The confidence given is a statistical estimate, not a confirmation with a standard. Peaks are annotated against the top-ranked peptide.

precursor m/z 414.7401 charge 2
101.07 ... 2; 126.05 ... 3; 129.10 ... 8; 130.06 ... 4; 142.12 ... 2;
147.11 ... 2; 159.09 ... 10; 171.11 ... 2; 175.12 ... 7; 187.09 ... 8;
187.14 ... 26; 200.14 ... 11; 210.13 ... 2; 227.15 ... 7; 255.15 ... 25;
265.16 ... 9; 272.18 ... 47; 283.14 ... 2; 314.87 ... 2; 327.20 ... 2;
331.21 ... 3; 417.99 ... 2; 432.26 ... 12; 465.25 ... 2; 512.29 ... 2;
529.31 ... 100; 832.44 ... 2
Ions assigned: 175.12 (y1), 331.21 (y3), 432.26 (y4), 529.31 (y5), 265.16 (y5^2), 512.29 (y5-17), 272.18 (a2), 159.09 (imm(W))
Top candidate: WIPTGVR (almost certain, 99%)
Formula: C39H61N11O9
Monoisotopic mass: 827.4654 Da
Intensity explained: 62%
Bonds covered: 4 of 6
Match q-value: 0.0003
Protein: Signal peptidase I (VC_2462, Q9KPB1)
Residues whose order the peaks leave open: W1-I2, G5-V6

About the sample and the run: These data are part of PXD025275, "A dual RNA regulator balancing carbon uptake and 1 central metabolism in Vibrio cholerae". The analysed material came from Vibrio cholerae O1 biovar El Tor str. N16961. Experimental condition: material: cell lysate immunoprecipitate; genotype: wild type with empty vector control; treatment: anti-FLAG pull-down; medium: LB; time: mid-log phase. The sample was digested using trypsin. Fragment spectra were generated by HCD and measured on Q Exactive Plus.